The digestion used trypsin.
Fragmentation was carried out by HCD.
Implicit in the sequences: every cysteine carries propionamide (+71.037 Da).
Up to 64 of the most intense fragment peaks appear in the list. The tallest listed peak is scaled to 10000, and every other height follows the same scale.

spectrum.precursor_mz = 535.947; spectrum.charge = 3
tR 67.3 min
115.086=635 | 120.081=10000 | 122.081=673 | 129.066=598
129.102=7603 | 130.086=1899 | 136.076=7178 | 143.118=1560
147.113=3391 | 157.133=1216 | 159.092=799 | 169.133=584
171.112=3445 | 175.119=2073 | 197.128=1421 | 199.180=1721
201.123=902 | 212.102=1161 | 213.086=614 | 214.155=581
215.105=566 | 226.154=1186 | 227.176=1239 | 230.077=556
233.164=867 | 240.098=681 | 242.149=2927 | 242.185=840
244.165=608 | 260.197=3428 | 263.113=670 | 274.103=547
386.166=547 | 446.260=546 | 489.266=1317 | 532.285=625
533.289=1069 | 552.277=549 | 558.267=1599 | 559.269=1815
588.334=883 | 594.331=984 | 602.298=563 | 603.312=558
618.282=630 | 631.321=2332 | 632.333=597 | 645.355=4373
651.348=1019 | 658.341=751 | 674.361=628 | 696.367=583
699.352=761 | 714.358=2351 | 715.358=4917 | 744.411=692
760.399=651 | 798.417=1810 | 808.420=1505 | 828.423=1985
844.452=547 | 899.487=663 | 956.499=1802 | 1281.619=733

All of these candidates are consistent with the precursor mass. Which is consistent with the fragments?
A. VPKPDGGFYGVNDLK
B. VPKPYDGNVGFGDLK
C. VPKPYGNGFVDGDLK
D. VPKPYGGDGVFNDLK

A
Number of matched b and y ions: 11 for A, 4 for B, 4 for C and 5 for D.

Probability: 99%
Peak identities: 120.081 = immonium F; 129.102 = y_1-H2O; 130.086 = y_1-NH3; 136.076 = immonium Y; 147.113 = y_1; 169.133 = a_2; 197.128 = b_2; 230.077 = internal-DGG; 242.185 = y_2-H2O; 260.197 = y_2; 386.166 = internal-GVND; 489.266 = y_4; 552.277 = internal-PKPDGG; 588.334 = y_5; 594.331 = b_6; 645.355 = y_6; 651.348 = b_7; 798.417 = b_8; 808.420 = y_7; 1281.619 = y_12